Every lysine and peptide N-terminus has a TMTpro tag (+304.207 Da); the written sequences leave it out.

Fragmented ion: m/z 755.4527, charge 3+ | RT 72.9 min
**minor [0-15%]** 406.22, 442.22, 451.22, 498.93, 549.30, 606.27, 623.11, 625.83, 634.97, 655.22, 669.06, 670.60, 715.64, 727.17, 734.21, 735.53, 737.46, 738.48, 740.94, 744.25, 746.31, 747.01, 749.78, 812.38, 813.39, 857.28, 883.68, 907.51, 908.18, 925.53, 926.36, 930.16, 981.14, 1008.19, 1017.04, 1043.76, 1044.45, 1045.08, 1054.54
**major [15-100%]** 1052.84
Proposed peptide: TYQDIQNTIKK
How sure: 99%
PTMs: only the fixed ones
Monoisotopic mass: 2263.3358 Da
Precursor mass error: +0.2 ppm
Intensity explained: 26%
Bond coverage: 6 of 10
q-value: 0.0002
Protein: DNA-directed RNA polymerase II subunit RPB1 (Polr2a, P08775)
Protein's organism: Mus musculus
Order not fixed by the main ion series: Y2-D4, Q6-T8
Identified fragments: 406.22 (b1) | 451.22 (y1) | 634.97 (b8 2+) | 670.60 (y6 2+) | 727.17 (y7 2+) | 749.78 (precursor-H2O 3+) | 812.38 (b4) | 813.39 (b4 13C) | 883.68 (y2) | 925.53 (b5) | 926.36 (b5 13C) | 930.16 (y10 2+)

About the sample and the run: In terms of species, the sample is from Mus musculus. The sample: strain: E14 embryonic stem cells, DPY30-mAID; material: cells; extract: immunoprecipitate; mixed conditions: vehicle (DMSO) 0 h and auxin 8 h; anti-RNA polymerase II and IgG control pull-downs. The proteins underwent trypsin digestion. Fragmentation was carried out by CID, with Orbitrap Fusion Lumos as the instrument. MS2 resolution: low (0.5 m/z tolerance).